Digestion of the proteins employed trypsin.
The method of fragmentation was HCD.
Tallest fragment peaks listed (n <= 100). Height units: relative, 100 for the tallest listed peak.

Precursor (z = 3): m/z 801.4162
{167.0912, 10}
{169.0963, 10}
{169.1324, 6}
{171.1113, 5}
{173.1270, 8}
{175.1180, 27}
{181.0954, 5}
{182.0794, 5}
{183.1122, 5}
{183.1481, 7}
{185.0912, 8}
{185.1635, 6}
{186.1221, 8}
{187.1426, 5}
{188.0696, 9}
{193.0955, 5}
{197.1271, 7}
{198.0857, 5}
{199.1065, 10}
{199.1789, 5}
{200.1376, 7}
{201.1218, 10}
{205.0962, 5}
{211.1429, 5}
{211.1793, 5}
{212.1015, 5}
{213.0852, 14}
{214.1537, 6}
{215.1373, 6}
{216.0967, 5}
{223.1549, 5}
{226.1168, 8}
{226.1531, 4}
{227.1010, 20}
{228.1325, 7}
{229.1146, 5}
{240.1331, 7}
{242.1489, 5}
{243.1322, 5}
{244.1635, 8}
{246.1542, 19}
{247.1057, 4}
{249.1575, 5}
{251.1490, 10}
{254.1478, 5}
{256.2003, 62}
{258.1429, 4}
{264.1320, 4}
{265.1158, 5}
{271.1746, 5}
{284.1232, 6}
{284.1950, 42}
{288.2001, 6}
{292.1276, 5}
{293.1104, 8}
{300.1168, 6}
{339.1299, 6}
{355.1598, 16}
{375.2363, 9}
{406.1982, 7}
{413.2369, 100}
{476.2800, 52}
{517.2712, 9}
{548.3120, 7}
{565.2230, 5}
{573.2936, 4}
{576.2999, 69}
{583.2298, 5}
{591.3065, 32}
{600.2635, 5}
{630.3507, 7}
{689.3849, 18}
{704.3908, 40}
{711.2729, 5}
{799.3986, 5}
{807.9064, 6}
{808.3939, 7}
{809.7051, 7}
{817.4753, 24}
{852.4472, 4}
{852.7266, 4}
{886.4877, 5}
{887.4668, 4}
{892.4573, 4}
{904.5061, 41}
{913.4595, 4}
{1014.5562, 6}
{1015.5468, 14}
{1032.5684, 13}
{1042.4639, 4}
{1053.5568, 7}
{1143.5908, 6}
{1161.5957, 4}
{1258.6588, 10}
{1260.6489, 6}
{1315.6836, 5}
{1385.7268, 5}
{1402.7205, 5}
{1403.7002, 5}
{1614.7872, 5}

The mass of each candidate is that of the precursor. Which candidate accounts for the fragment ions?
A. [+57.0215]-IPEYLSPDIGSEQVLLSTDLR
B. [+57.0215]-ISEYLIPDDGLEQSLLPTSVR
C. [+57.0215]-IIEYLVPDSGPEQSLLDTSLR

C, sequence [+57.0215]-IIEYLVPDSGPEQSLLDTSLR.

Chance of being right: 0.90
Assigned peaks: 169.1324 internal VP-CO, 171.1113 b1, 173.1270 internal SL-CO, 175.1180 y1, 183.1122 internal SL-H2O, 185.0912 internal PD-CO, 197.1271 internal VP, 198.0857 internal QS-H2O, 199.1065 internal PE-CO, 201.1218 internal SL, 213.0852 internal PD, 215.1373 internal IE-CO, 216.0967 internal QS, 227.1010 internal PE, 243.1322 internal IE, 256.2003 a2, 265.1158 internal EY-CO, 271.1746 y2-NH3, 284.1232 internal GPE, 284.1950 b2, 288.2001 y2, 293.1104 internal EY, 300.1168 internal PDS, 355.1598 internal PEQ, 375.2363 y3, 406.1982 internal IEY, 413.2369 b3, 476.2800 y4, 573.2936 y5-H2O, 576.2999 b4, 583.2298 internal PDSGPE, 591.3065 y5, 689.3849 b5, 704.3908 y6, 807.9064 y15 2+, 817.4753 y7, 886.4877 y8-H2O, 904.5061 y8, 1014.5562 y9-H2O, 1015.5468 y9-NH3, 1032.5684 y9, 1143.5908 y10-H2O, 1161.5957 y10, 1258.6588 y11, 1315.6836 y12, 1402.7205 y13, 1614.7872 y15